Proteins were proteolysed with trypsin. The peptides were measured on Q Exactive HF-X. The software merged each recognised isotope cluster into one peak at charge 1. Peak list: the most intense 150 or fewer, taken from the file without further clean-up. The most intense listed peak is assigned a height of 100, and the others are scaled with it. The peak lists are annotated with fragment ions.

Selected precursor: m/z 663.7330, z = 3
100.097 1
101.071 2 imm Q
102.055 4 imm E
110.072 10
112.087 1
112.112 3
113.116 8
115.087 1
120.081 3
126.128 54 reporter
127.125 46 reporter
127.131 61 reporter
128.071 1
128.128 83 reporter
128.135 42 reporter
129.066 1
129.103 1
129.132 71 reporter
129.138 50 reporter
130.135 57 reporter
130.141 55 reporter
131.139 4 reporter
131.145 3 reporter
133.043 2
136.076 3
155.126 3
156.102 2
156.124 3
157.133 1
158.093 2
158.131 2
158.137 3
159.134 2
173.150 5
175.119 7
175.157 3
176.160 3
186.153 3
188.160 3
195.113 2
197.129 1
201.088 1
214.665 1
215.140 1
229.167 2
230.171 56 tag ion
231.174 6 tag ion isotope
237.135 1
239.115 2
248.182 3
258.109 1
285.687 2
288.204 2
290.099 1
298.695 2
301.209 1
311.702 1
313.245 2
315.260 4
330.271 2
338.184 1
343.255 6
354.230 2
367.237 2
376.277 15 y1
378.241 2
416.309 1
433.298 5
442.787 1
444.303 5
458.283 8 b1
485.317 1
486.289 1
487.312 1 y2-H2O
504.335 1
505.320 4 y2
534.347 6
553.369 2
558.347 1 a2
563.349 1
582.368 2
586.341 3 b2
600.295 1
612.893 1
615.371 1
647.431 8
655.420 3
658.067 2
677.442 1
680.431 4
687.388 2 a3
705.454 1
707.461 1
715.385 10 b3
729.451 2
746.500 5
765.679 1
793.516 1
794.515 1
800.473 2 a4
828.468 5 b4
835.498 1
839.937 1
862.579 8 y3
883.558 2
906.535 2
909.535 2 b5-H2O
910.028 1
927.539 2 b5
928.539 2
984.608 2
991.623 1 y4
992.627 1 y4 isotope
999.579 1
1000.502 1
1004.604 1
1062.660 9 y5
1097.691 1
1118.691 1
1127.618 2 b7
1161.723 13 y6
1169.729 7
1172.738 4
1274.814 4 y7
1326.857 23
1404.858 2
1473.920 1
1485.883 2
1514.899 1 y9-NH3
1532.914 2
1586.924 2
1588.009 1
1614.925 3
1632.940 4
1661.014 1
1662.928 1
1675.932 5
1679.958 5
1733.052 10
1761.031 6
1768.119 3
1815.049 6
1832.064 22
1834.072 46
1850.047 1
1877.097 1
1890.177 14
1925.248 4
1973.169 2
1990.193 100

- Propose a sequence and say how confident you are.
  [TMT6plex]-K[Succinyl]QEIVAEK[TMT6plex]EK[TMT6plex]
Reliability: high
Next best: none close

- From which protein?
  Coronin-1C (CORO1C, Q9ULV4), residues 205 to 214.

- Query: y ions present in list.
  y1, y2, y3, y4, y5, y6 and y7.